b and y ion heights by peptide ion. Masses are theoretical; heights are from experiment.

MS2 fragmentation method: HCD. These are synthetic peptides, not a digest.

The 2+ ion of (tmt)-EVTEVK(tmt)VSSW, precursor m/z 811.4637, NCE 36
205.097: 40 "y1"
292.129: 40 "y2"
359.213: 900 "b1"
458.281: 500 "b2"
559.329: 320 "b3"
572.853: 1000 "b6(2+)"
622.387: 510 "b7(2+)"
665.903: 510 "b8(2+)"
688.371: 940 "b4"
709.419: 340 "b9(2+)"
787.440: 670 "b5"
835.488: 440 "y5"
934.556: 290 "y6"
1063.599: 180 "y7"
1144.698: 50 "b6"
1164.646: 350 "y8"
1263.715: 320 "y9"

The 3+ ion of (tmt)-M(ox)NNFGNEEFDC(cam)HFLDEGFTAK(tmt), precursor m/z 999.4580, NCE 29
376.276: 670 "y1"
447.313: 280 "y2"
548.361: 460 "y3"
605.291: 60 "b3"
695.429: 210 "y4"
697.369: 180 "y10(2+)"
752.450: 700 "y5"
777.385: 210 "y11(2+)"
834.898: 60 "y12(2+)"
870.851: 310 "b12(2+)"
881.493: 660 "y6"
908.432: 120 "y13(2+)"
923.424: 90 "b6"
944.385: 230 "b13(2+)"
996.520: 840 "y7"
1000.927: 70 "b14(2+)"
1052.467: 140 "b7"
1058.441: 200 "b15(2+)"
1109.604: 1000 "y8"
1122.962: 130 "b16(2+)"
1181.509: 230 "b8"
1256.672: 630 "y9"
1393.731: 100 "y10"
1443.605: 210 "b10"
1603.635: 240 "b11"

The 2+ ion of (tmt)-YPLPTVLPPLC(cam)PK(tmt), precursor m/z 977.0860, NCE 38
376.276: 180 "y1"
393.234: 910 "b1"
470.778: 180 "y6(2+)"
473.328: 790 "y2"
490.286: 260 "b2"
603.370: 430 "b3"
633.359: 240 "y3"
746.443: 50 "y4"
801.471: 120 "b5"
843.496: 180 "y5"
900.539: 220 "b6"
940.549: 1000 "y6"
1013.623: 220 "b7"
1053.633: 90 "y7"
1350.802: 60 "y10"
1560.938: 20 "y12"

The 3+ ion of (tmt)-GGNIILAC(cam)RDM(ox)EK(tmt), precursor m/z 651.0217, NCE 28
287.192: 30 "b1"
344.213: 30 "b2"
376.276: 150 "y1"
384.194: 10 "y4(2+)"
458.256: 50 "b3"
462.245: 30 "y5(2+)"
505.318: 70 "y2"
542.260: 20 "y6(2+)"
571.340: 210 "b4"
577.778: 30 "y7(2+)"
592.842: 120 "b9(2+)"
634.320: 40 "y8(2+)"
650.356: 1000 "b10(2+)"
652.354: 140 "y3"
684.424: 210 "b5"
690.862: 40 "y9(2+)"
723.873: 20 "b11(2+)"
767.381: 60 "y4"
788.395: 80 "b12(2+)"
868.545: 60 "b7"